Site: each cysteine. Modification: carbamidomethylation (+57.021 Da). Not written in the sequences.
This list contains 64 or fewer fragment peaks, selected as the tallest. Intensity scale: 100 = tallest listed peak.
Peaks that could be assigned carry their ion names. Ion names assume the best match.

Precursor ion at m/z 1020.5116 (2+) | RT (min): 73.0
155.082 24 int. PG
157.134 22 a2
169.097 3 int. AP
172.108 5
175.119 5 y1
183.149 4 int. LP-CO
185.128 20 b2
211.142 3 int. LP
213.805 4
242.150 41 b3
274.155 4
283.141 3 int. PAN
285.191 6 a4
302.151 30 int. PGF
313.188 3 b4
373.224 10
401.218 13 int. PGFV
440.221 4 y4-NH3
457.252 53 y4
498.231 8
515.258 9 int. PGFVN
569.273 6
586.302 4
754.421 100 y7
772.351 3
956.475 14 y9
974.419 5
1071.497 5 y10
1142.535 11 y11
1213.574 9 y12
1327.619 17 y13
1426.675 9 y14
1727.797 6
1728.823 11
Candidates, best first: {"ALGAPGFVNAADSDPSLPANR": "99%"}
Elemental formula: C88H138N26O30
Observed mass: 2039.009 Da

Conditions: Species: Microbacterium sp. LEw-1055. The sample: strain: Viu22. The protease used was trypsin. Data were collected on Q Exactive HF.